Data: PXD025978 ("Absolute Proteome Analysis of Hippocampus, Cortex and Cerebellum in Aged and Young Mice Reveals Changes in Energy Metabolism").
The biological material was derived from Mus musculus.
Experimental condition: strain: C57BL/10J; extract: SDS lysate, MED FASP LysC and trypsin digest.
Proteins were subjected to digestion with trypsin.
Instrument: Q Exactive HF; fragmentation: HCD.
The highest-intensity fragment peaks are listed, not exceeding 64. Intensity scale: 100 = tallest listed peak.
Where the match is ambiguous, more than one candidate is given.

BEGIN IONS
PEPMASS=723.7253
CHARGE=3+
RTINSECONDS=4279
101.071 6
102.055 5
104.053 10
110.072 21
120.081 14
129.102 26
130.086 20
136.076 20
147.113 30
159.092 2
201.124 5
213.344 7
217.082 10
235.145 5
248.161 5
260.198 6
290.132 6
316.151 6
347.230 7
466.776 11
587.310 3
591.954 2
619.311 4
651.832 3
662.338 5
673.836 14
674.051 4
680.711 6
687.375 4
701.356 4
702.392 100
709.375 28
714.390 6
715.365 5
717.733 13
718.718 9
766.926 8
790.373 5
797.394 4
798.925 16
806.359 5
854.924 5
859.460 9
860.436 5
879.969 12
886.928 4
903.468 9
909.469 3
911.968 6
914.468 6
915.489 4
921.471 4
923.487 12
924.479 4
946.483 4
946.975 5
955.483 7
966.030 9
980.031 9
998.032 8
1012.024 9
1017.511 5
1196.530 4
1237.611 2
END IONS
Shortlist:
- VYFRLPRPPPPEM[+15.9949]PESLK: 90%
Modifications: oxidation on M13
Formula: C101H157N25O26S
Share of listed intensity explained: 52%
Bond coverage: 5 of 17
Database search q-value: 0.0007
Species: Mus musculus
Stretches of unproven order: V1-R7, P8-M13, P14-E15
Annotated peaks: {"102.055": "imm. E", "104.053": "imm. M", "120.081": "imm. F", "129.102": "y1-H2O", "130.086": "y1-NH3", "136.076": "imm. Y", "147.113": "y1", "235.145": "a2", "260.198": "y2", "347.230": "y3", "466.776": "b7^2+", "587.310": "y11-CH4SO^2+", "619.311": "y11^2+", "702.392": "precursor-CH4SO^3+", "798.925": "b13^2+", "903.468": "b15-NH3^2+", "911.968": "b15^2+", "946.483": "b16-H2O^2+", "946.975": "b16-NH3^2+", "955.483": "b16^2+", "1012.024": "b17^2+", "1237.611": "y11"}